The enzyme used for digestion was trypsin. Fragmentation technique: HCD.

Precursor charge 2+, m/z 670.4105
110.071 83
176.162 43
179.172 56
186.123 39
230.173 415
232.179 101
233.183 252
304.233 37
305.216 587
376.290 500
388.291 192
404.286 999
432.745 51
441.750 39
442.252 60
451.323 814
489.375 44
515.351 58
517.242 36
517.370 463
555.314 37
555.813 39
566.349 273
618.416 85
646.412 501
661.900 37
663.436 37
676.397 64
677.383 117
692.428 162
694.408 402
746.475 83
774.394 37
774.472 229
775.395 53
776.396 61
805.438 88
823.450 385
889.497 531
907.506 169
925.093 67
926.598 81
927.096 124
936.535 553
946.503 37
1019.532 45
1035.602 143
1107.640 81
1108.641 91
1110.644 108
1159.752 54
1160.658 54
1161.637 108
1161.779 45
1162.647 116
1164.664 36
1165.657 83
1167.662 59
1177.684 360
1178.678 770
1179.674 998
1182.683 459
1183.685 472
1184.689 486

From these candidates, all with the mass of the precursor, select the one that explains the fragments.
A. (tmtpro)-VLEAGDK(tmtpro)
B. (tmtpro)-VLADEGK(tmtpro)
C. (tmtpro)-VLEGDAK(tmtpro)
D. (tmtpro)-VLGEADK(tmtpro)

Answer: A
Ion types: b and y; matched: 10 for A, 6 for B, 8 for C and 8 for D.

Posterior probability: 0.98
Peak assignments: y1 (451.32), y2 (566.35), y4 (694.41), y5 (823.45), y6 (936.54), b1 (404.29), b2 (517.37), b3 (646.41), b5 (774.47), b6 (889.50), y4-H2O (676.40), y4-NH3 (677.38), y5-H2O (805.44), a1 (376.29), a2 (489.38), a3 (618.42), a5 (746.48), precursor-NH3(2+) (661.90), tag ion (305.22)